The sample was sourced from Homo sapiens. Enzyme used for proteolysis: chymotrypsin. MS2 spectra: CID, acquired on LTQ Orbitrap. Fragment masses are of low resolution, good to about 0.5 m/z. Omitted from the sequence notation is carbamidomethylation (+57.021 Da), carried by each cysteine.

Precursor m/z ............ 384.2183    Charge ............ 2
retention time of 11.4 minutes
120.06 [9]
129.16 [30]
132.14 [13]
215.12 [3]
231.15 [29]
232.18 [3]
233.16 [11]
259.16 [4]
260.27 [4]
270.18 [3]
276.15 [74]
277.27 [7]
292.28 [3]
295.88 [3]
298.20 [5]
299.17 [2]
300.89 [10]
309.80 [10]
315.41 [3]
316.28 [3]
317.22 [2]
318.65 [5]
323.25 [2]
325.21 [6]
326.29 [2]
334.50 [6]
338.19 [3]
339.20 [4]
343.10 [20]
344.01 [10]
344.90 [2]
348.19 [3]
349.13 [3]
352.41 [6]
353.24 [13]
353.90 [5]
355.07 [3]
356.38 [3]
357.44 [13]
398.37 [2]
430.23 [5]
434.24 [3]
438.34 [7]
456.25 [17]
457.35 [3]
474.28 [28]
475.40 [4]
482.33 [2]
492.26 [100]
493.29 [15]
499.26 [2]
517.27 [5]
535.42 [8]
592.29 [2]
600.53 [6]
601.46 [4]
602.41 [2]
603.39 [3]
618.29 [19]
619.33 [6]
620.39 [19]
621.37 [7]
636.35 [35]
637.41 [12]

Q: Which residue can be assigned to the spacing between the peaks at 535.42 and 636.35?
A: The gap amounts to 100.93; the matching residue is threonine (T) at residue mass 101.05.

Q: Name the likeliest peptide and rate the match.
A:
  FKTGTTL | 0.99

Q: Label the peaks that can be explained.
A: 132.14: y1, 215.12: y2-H2O, 233.16: y2, 259.16: b2-NH3, 276.15: b2, 349.13: a3, 434.24: b4, 474.28: y5-H2O, 475.40: y5-H2O iso1, 492.26: y5, 493.29: y5 iso1, 517.27: b5-H2O, 535.42: b5, 603.39: y6-NH3, 618.29: b6-H2O, 620.39: y6, 621.37: y6 iso1, 636.35: b6, 637.41: b6 iso1

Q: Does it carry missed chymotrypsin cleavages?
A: Yes; the enzyme missed 1, after F1.

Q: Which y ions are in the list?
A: y1, y2, y5 and y6.